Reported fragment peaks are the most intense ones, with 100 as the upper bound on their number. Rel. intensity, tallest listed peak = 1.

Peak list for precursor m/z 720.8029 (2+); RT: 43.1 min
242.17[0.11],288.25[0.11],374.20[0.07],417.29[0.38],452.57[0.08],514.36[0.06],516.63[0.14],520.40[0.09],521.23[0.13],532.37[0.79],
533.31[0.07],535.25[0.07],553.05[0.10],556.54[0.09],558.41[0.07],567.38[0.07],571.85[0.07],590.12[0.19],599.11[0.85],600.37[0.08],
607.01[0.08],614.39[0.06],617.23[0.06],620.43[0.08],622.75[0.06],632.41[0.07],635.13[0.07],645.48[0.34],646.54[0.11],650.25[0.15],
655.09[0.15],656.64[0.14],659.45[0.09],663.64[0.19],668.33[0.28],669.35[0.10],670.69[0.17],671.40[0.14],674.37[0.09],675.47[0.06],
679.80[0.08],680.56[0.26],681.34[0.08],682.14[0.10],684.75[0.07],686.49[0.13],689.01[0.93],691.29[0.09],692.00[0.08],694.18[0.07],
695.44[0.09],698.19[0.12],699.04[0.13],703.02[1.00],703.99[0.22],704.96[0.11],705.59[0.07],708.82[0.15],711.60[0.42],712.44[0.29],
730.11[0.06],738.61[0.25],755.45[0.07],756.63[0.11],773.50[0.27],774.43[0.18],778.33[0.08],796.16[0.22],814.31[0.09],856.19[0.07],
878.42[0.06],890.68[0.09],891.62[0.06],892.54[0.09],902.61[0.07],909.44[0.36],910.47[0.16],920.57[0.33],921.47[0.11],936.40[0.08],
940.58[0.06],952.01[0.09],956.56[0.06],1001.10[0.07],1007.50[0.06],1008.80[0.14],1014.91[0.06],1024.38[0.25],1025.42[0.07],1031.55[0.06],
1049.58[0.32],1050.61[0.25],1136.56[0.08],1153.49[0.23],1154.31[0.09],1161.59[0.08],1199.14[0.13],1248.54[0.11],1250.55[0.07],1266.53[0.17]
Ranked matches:
1. DEM[Oxidation]EM[Oxidation]QLDELR (99%)
Precursor error: +0.3 ppm
Assignments: y2 288.25, b3-H2O 374.20, y3 417.29, y4-H2O 514.36, b4 521.23, y4 532.37, y4 isotope 533.31, y9++ 599.11, y5 645.48, y5 isotope 646.54, b5-H2O 650.25, y10++ 663.64, b5 668.33, b5 isotope 669.35, p-H2O++ 711.60, y6-H2O 755.45, y6 773.50, b6-H2O 778.33, y7-H2O 902.61, b7 909.44, b7 isotope 910.47, y7 920.57, y7 isotope 921.47, b8-NH3 1007.50, b8 1024.38, b8 isotope 1025.42, y8-H2O 1031.55, y8 1049.58, y8 isotope 1050.61, b9 1153.49, b9 isotope 1154.31, b10-H2O 1248.54, b10 1266.53

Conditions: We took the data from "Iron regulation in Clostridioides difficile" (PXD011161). Species sampled: Clostridioides difficile 050-P50-2011. Cells lysed by sonication in urea/thiourea/CHAPS buffer, acetone precipitation, SDS-PAGE with lanes cut into 10 slices, in-gel trypsin digestion; nanoLC (self-packed C18, 80 min acetic acid/acetonitrile gradient) on an Orbitrap Elite. Conditions of this sample: material: cells (cytoplasmic proteome); genotype: wild type; treatment: high iron; dose: 15 µM iron; time: exponential growth phase; medium: Clostridium difficile minimal medium (CDMM). The proteins had been digested by trypsin. Fragmentation: CID; instrument: LTQ Orbitrap Elite. The fragment scans are low resolution (about ±0.5 m/z).